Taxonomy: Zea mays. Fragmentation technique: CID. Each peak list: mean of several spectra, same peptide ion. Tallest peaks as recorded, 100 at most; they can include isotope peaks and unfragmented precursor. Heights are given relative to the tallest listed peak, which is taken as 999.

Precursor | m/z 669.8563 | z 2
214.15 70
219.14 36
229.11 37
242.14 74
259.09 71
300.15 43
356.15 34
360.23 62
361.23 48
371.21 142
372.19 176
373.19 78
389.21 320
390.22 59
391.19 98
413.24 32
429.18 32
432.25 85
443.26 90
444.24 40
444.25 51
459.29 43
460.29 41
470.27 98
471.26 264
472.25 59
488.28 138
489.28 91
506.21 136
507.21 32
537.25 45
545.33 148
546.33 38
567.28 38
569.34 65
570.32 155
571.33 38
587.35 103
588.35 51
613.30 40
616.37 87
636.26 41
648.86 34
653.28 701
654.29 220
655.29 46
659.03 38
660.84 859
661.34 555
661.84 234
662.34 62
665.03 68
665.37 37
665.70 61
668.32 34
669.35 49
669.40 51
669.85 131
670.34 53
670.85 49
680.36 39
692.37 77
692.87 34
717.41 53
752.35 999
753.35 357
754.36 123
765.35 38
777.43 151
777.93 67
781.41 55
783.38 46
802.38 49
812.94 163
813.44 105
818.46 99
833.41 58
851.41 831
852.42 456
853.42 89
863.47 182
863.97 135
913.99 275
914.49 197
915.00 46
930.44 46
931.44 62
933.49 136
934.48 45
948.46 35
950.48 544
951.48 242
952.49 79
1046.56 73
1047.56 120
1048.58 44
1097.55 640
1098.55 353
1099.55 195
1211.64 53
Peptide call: QLFVVVFDTDR
How sure: secure
Not ruled out: -
Modifications: none
Formula: C62H95N15O18
Explained intensity: 73%
Cleavages seen: 7 of 10
Labelled peaks: 391.19 = y3, 506.21 = y4, 653.28 = y5, 752.35 = y6, 851.41 = y7, 950.48 = y8, 1097.55 = y9, 242.14 = b2, 389.21 = b3, 488.28 = b4, 587.35 = b5, 636.26 = y5-NH3, 833.41 = y7-H2O, 371.21 = b3-H2O, 372.19 = b3-NH3, 470.27 = b4-H2O, 471.26 = b4-NH3, 569.34 = b5-H2O, 570.32 = b5-NH3, 214.15 = a2, 361.23 = a3, 460.29 = a4, 660.84 = precursor-H2O^2+, 669.85 = precursor^2+, 360.23 = int LFV, 459.29 = int LFVV, 373.19 = b3-NH3 M+1, 390.22 = b3 M+1, 472.25 = b4-NH3 M+1, 489.28 = b4 M+1, 507.21 = y4 M+1, 571.33 = b5-NH3 M+1, 588.35 = b5 M+1, 654.29 = y5 M+1, 655.29 = y5 M+2, 661.34 = precursor-H2O^2+ M+1, 661.84 = precursor-H2O^2+ M+2, 662.34 = precursor-H2O^2+ M+3, 670.34 = precursor^2+ M+1, 670.85 = precursor^2+ M+2, 753.35 = y6 M+1, 754.36 = y6 M+2, 852.42 = y7 M+1, 853.42 = y7 M+2, 951.48 = y8 M+1, 952.49 = y8 M+2, 1098.55 = y9 M+1, 1099.55 = y9 M+2